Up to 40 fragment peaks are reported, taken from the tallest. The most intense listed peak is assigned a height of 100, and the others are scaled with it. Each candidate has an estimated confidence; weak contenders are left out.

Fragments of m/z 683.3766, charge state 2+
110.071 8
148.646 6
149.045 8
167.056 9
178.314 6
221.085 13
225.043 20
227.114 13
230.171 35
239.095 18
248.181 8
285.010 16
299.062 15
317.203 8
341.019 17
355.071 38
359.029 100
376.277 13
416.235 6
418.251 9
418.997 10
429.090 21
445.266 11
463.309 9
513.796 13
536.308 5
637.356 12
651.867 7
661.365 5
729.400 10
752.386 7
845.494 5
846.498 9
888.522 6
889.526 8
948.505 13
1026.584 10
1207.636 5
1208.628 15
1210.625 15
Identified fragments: {"cleaved tag": 230.171, "b1": 317.203, "y1": 376.277, "b2": 418.251, "y2": 536.308, "y3": 637.356, "b5": 729.400, "y4": 752.386, "y6": 948.505}
Possible peptides:
  [TMT6plex]-STPVDTC[Carbamidomethyl]K[TMT6plex] (prob. 90%)
Modifications: a TMT 6/10/11-plex tag on the N-terminus, carbamidomethylation on C7 and a TMT 6/10/11-plex tag on K8
Error: +0.8 ppm
Explained intensity: 20%
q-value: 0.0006
Protein: Probable methyltransferase PMT14 (At4g18030, Q94EJ6)
Protein's organism: Arabidopsis thaliana
Observed mass: 1364.739 Da

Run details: The sample derives from Arabidopsis thaliana. Conditions of this sample: strain: Col-4; material: seedlings; genotype: wild type; medium: half-strength Murashige and Skoog, 1% sucrose, agar; fraction: 5. Protein cleavage by trypsin. Acquisition details: instrument Orbitrap Fusion Lumos, fragmentation HCD.